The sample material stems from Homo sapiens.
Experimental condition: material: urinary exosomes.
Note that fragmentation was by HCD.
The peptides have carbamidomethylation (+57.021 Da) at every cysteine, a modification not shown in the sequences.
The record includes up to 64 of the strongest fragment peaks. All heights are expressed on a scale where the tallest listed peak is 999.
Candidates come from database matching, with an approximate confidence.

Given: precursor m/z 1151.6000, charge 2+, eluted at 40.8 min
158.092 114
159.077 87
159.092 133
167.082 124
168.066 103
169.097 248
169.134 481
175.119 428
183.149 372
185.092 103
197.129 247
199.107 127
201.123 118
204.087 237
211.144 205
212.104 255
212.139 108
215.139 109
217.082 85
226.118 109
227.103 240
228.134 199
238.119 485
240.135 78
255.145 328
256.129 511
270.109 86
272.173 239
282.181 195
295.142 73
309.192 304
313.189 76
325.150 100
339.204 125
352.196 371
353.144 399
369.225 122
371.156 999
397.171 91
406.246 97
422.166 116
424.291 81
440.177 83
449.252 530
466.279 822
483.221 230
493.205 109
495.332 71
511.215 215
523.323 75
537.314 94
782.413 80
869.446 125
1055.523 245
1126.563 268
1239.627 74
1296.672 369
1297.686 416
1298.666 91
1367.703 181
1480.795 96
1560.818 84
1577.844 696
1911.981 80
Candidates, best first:
- PVPGTDSAPLAGLAWSSASAPPPR | confident, 99%
PTMs: none | Theoretical neutral mass: 2301.1753 Da | Share of listed intensity explained: 70% | Bonds covered: 14 of 23 | Protein: Multivesicular body subunit 12A (MVB12A, Q96EY5) | Protein's organism: Homo sapiens | Observed mass: 2301.185 Da
Assigned peaks: 158.092 = y1-NH3 | 159.077 = int(GT) | 159.092 = Imm-W | 169.097 = int(AP) | 169.134 = a2 | 175.119 = y1 | 183.149 = int(PL-CO) | 197.129 = b2 | 211.144 = int(PL) | 217.082 = int(TD) | 238.119 = int(PGT-H2O) | 255.145 = y2-NH3 | 256.129 = int(PGT) | 272.173 = y2 | 282.181 = int(APL) | 313.189 = int(AGLA) | 339.204 = int(PLAG) | 352.196 = y3-NH3 | 369.225 = y3 | 371.156 = int(PGTD) | 449.252 = y4-NH3 | 466.279 = y4 | 523.323 = int(PLAGLA) | 537.314 = y5 | 782.413 = y8 | 869.446 = y9 | 1055.523 = y10 | 1126.563 = y11 | 1296.672 = y13 | 1297.686 = y13 M+1 | 1367.703 = y14 | 1480.795 = y15 | 1560.818 = y16-NH3 | 1577.844 = y16